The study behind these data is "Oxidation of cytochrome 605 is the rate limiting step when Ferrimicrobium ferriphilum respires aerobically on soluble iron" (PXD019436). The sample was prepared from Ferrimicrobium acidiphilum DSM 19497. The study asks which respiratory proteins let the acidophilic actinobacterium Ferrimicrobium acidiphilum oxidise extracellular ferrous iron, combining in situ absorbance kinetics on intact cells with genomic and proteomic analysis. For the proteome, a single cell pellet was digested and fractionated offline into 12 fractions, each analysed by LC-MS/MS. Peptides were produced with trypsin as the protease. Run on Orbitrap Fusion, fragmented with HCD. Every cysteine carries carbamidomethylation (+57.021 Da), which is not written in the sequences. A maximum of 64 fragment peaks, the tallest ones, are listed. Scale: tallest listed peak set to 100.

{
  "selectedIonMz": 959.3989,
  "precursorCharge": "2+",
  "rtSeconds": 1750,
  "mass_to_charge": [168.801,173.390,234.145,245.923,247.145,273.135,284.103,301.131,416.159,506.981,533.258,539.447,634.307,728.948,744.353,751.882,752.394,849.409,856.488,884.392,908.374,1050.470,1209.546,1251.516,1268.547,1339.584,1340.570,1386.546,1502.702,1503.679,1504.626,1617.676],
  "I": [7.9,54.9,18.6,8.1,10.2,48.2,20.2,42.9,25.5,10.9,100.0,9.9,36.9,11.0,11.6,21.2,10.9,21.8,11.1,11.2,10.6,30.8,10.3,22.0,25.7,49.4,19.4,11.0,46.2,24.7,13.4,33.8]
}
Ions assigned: 234.145 = y2, 273.135 = a2, 284.103 = b2-NH3, 301.131 = b2, 416.159 = b3, 533.258 = y5, 634.307 = y6, 744.353 = y7-H2O, 1050.470 = y10, 1251.516 = y11-NH3, 1268.547 = y11, 1339.584 = y12, 1617.676 = y14
What it could be:
- NWDYAW(diox)SNSQTPSDSK (prob. 90%)
Molecular formula: C82H112N22O32
Theoretical neutral mass: 1916.7813 Da
Error: +1.0 ppm
Cleavages seen: 8 of 15
Neutral mass: 1916.783 Da
Order taken from the database: N1-W2, S7-Q10, P12-D14, S15-K16